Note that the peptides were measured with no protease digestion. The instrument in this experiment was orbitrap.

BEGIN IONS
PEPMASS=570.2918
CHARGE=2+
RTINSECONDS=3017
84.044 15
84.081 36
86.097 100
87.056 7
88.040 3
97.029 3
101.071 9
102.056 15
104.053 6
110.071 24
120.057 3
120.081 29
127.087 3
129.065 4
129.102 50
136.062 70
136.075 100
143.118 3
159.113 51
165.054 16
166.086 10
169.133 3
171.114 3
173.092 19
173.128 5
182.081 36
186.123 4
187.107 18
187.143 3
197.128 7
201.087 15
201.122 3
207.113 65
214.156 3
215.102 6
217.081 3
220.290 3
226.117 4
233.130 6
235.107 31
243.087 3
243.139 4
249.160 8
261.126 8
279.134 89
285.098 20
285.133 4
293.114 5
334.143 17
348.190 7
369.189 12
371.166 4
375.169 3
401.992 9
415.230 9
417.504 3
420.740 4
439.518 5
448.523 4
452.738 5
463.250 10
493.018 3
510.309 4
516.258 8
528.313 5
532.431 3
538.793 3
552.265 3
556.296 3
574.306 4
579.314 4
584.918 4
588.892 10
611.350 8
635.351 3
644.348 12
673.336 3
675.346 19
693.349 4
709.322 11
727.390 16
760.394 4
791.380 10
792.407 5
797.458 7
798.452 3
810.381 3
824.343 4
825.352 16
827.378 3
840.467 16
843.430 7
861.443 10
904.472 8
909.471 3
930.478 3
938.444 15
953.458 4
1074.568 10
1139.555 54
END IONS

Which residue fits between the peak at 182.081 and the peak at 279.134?
The gap equals 97.053 and corresponds to proline (P), which has a residue mass of 97.053.

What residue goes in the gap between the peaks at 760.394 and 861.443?
For a gap of 101.049, the match is threonine (T), with residue mass 101.048.

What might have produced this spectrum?
SVM(ox)INKATPY
Confidence: high

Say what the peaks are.
K-NH3 immonium: 84.081
L/I immonium: 86.097
N immonium: 87.056
M immonium: 104.053
Y immonium: 136.075
a2: 159.113
y1: 182.081
b2: 187.107
y2: 279.134
b3: 334.143
internal-M(ox)IN: 375.169
internal-NKAT: 415.230
y5: 579.314
y6-H2O: 675.346
y6: 693.349
b7: 760.394
b8-H2O: 843.430
b8: 861.443